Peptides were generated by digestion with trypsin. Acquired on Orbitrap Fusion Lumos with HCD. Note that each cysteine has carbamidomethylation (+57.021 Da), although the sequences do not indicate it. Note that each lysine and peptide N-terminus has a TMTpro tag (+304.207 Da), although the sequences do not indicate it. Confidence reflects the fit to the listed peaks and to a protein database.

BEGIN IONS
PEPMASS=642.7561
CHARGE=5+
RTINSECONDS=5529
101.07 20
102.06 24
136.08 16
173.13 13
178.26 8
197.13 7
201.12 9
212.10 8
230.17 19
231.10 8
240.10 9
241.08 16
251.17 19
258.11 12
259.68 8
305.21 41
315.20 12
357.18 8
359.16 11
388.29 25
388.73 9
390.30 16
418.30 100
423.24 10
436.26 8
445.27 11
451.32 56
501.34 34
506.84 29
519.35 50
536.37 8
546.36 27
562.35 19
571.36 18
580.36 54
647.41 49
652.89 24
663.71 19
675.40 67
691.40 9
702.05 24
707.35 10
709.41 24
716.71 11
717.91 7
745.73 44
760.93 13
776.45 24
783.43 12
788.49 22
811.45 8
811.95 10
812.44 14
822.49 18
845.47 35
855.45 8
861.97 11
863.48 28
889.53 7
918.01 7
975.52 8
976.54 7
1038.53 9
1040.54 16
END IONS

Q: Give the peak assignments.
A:
m/z 451.32: y1 +K
m/z 580.36: y2 +E
m/z 506.84: y3++ +K
m/z 571.36: y4++ +E
m/z 652.89: y5++ +Y
m/z 760.93: y7++ +SE
m/z 811.45: y8++ +T
m/z 861.97: y9++ +T
m/z 418.30: b1 +I
m/z 546.36: b2 +Q
m/z 675.40: b3 +E
m/z 788.49: b4 +I
m/z 889.53: b5 +T
m/z 562.35: y2-H2O
m/z 390.30: a1
m/z 647.41: a3
m/z 231.10: internal-TE
m/z 240.10: internal-QE-H2O
m/z 258.11: internal-QE
m/z 357.18: internal-QLD
m/z 359.16: internal-TEQ
m/z 691.40: internal-EKE
m/z 101.07: imm Q
m/z 102.06: imm E
m/z 136.08: imm Y
m/z 305.21: whole tag
m/z 811.95: y8++ isotope

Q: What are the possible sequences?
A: IQEITEQLDITTSEYEKEK
Certainty: 90%

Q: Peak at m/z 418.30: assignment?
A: m/z: 418.30 | Ion: b1 | Description: the first residue (I), charge 1+

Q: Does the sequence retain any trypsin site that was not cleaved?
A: 1, located after K17.

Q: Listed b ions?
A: b1, b2, b3, b4 and b5.